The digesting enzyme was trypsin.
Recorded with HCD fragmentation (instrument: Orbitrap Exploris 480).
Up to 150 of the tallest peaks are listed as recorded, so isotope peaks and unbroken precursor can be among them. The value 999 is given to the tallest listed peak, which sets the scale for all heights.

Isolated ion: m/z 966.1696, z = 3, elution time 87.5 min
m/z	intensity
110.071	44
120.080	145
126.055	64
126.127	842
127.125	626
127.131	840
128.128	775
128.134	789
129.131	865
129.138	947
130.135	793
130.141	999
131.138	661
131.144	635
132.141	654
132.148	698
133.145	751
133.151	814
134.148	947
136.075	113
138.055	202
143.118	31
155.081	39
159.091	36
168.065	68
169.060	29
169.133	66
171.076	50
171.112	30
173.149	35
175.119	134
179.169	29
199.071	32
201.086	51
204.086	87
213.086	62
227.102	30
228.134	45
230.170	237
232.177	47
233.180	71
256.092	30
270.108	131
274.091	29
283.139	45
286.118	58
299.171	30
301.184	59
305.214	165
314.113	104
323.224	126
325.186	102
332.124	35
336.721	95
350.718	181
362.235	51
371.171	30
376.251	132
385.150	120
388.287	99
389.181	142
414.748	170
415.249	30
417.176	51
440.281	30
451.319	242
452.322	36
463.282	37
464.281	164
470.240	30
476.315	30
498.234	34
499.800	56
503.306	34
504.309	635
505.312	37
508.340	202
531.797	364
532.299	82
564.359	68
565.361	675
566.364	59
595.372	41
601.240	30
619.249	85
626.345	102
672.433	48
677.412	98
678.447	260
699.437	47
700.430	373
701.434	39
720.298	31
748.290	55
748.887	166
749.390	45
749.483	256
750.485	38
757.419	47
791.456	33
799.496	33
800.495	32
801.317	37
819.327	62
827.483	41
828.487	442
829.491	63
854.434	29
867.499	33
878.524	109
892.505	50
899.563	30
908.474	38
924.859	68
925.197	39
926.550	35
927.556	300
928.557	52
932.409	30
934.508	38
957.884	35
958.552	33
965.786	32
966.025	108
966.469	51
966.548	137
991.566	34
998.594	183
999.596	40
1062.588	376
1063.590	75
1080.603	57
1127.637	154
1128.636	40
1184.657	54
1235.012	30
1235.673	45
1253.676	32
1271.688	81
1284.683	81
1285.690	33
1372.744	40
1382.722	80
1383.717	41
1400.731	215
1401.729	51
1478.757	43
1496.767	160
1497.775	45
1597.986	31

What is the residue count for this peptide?
It has 22 residues.

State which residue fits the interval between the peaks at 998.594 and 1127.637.
The gap is 129.043, which matches glutamate (E), residue mass 129.043.

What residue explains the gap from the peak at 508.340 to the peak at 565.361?
The distance between the peaks is 57.021, which fits the residue mass of glycine (G), 57.021.

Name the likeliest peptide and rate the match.
[TMTpro]-AQPVQVAEGSEPDGFW[Oxidation]EALGGK[TMTpro]
Chance of being right: 90%

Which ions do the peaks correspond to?
mz,ion
451.319,y1 +K[TMTpro]
508.340,y2 +G
565.361,y3 +G
678.447,y4 +L
749.483,y5 +A
878.524,y6 +E
1080.603,y7 +W[Oxidation]
1284.683,y9 +GF
1496.767,y11 +PD
748.887,y11²⁺
376.251,b1 +[TMTpro]-A
504.309,b2 +Q
700.430,b4 +PV
828.487,b5 +Q
927.556,b6 +V
998.594,b7 +A
1127.637,b8 +E
1184.657,b9 +G
1271.688,b10 +S
1400.731,b11 +E
1062.588,y7-H2O
531.797,y7-H2O²⁺
1478.757,y11-H2O
1253.676,b10-H2O
1382.722,b11-H2O
476.315,a2
672.433,a4
800.495,a5
899.563,a6
1372.744,a11
143.118,VA-CO internal
171.112,VA internal
201.086,AE internal
213.086,PD internal
227.102,EP internal
228.134,VQ internal
270.108,PDG internal
299.171,QVA internal
314.113,W[Oxidation]E-H2O internal
325.186,QPV internal
332.124,W[Oxidation]E internal
417.176,PDGF internal
619.249,PDGFW[Oxidation] internal
748.290,PDGFW[Oxidation]E internal
120.080,imm(F)
159.091,imm(W)
305.214,cleaved tag
126.127,tag reporter
127.125,tag reporter
127.131,tag reporter
128.128,tag reporter
128.134,tag reporter
129.131,tag reporter
129.138,tag reporter
130.135,tag reporter
130.141,tag reporter
131.138,tag reporter
131.144,tag reporter
132.141,tag reporter
132.148,tag reporter
133.145,tag reporter
133.151,tag reporter
134.148,tag reporter
452.322,y1 13C
505.312,b2 13C
532.299,y7-H2O²⁺ 13C
566.364,y3 13C
701.434,b4 13C
749.390,y11²⁺ 13C
750.485,y5 13C
829.491,b5 13C
928.557,b6 13C
999.596,b7 13C
1063.590,y7-H2O 13C
1128.636,b8 13C
1285.690,y9 13C
1383.717,b11-H2O 13C
1401.729,b11 13C
1497.775,y11 13C